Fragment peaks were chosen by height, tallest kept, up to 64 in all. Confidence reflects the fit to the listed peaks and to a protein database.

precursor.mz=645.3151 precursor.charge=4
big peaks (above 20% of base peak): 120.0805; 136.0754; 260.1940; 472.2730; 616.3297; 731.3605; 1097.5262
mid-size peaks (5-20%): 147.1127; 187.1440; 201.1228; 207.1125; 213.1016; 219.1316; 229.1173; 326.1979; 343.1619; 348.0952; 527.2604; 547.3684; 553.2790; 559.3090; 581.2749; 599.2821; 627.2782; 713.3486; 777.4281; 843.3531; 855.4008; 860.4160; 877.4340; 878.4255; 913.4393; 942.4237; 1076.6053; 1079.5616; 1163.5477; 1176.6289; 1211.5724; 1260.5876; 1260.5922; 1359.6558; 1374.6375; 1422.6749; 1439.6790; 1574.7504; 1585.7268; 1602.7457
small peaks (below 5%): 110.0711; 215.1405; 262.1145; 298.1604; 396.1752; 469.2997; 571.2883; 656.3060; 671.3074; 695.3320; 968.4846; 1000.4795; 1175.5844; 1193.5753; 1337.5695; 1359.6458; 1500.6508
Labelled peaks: imm H 110.0711; imm F 120.0805; imm Y 136.0754; y1 147.1127; a2 201.1228; b2 229.1173; y2 260.1940; b3 343.1619; y4 472.2730; internal-LEFH 527.2604; y5 559.3090; b11++ 599.2821; y6 616.3297; b7 671.3074; y7-NH3 713.3486; y8-NH3 860.4160; y8 877.4340; b9 913.4393; y21++ 1175.5844; b13-NH3 1422.6749; b13 1439.6790; a14 1574.7504; b14-NH3 1585.7268; b14 1602.7457
Candidate: LDNPSGSLEFHLEYVFNGSPDIK [very high, 99%]
Modified residues: none; Molecular formula: C117H172N28O38; Theoretical neutral mass: 2577.2387 Da; Explained intensity: 53%

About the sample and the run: Digestion protease: trypsin.